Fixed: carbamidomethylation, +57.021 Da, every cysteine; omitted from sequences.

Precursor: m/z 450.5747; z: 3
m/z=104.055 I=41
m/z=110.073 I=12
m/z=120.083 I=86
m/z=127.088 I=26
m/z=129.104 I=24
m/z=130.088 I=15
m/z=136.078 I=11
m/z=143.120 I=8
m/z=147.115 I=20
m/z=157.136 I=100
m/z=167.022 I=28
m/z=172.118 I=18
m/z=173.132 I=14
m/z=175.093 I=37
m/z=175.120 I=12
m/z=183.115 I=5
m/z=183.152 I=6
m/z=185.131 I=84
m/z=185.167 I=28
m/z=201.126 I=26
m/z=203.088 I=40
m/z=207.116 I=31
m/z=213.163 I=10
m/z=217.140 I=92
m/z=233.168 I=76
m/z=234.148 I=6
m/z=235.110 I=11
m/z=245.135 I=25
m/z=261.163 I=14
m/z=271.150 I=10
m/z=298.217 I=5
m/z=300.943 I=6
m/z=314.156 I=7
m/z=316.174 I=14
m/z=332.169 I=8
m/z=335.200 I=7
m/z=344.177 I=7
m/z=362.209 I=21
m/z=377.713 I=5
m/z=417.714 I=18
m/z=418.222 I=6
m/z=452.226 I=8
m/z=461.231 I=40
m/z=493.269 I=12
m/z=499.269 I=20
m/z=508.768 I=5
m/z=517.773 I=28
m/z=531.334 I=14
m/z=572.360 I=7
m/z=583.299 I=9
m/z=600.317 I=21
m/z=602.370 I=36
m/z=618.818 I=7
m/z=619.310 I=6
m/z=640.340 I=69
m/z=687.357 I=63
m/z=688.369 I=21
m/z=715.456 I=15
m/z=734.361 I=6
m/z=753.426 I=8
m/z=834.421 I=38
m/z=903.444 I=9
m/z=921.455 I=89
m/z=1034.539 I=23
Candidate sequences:
  IAMLSFSTHGSAK | near certain, 99%
Chemical formula: C59H96N16O18S; Monoisotopic mass: 1348.6809 Da; Share of listed intensity explained: 69%; Bonds covered: 10 of 12; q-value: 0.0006; Taxon: Brochothrix thermosphacta; Observed mass: 1348.702 Da
Fragment annotation: 104.055 Imm-M; 110.073 Imm-H; 120.083 Imm-F; 129.104 y1-H2O; 130.088 y1-NH3; 147.115 y1; 157.136 a2; 175.093 AM-CO internal; 185.131 b2; 201.126 y2-NH3; 203.088 AM internal; 207.116 SF-CO internal; 217.140 ML-CO internal; 235.110 SF internal; 245.135 ML internal; 314.156 MLS-H2O internal; 316.174 b3; 332.169 MLS internal; 344.177 y7 2+; 362.209 y4; 417.714 y8 2+; 452.226 y9-H2O 2+; 461.231 y9 2+; 499.269 y5; 508.768 y10-H2O 2+; 517.773 y10 2+; 583.299 y11 2+; 600.317 y6; 618.818 y12 2+; 687.357 y7; 834.421 y8; 903.444 y9-H2O; 921.455 y9; 1034.539 y10

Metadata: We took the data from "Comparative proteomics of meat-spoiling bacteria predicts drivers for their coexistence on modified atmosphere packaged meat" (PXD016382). Sample conditions: material: bacterial cells; medium: meat simulation medium; time: exponential growth phase. Protein digestion was performed with trypsin. Instrument: Q Exactive HF-X, HCD.